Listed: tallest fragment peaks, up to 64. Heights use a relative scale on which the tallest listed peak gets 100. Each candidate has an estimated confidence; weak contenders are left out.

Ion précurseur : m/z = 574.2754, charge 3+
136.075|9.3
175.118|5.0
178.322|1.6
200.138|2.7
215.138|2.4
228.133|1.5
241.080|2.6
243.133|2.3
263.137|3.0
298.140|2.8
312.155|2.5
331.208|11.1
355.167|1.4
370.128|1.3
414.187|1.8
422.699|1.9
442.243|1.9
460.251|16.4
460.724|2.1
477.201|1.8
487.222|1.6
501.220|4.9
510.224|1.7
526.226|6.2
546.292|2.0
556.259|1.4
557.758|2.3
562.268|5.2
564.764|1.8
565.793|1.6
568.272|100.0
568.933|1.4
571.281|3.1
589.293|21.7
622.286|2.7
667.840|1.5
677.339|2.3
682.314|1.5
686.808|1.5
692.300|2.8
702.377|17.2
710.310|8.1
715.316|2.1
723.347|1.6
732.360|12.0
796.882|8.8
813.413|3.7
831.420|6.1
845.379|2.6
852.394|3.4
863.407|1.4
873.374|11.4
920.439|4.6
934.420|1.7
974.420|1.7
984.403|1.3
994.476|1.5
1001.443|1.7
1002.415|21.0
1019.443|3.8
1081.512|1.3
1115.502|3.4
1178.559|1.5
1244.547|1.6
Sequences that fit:
  QEERPSYELEEGVR (prob. 99%)
PTMs: none
Precursor error: -1.2 ppm
Share of listed intensity explained: 84%
Bonds covered: 12 of 13
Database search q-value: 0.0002
Residues the ladder does not order: G12-V13
Peak annotations:
  175.118 y1
  331.208 y3
  460.251 y4
  589.293 y5
  702.377 y6
  831.420 y7
  994.476 y8
  1081.512 y9
  1178.559 y10
  667.840 y11²⁺
  732.360 y12²⁺
  796.882 y13²⁺
  1019.443 b8
  510.224 b8²⁺
  442.243 y4-H2O
  571.281 y5-H2O
  813.413 y7-H2O
  723.347 y12-H2O²⁺
  241.080 b2-NH3
  370.128 b3-NH3
  526.226 b4-NH3
  622.286 b5-H2O
  710.310 b6-NH3
  355.167 b6-H2O²⁺
  873.374 b7-NH3
  1001.443 b8-H2O
  1002.415 b8-NH3
  501.220 b8-H2O²⁺
  1115.502 b9-NH3
  557.758 b9-H2O²⁺
  1244.547 b10-NH3
  686.808 b11-H2O²⁺
  715.316 b12-H2O²⁺
  568.272 parent-H2O³⁺
  215.138 internal-EL-CO
  243.133 internal-EL
  136.075 immonium Y

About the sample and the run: Species listed for the study: Yarrowia lipolytica and Rhodotorula toruloides. Sample conditions: strain: IFO0880; material: cells; method: label-free data-dependent acquisition, Orbitrap Fusion Lumos. The peptides come from proteins digested with trypsin. The fragmentation method was HCD.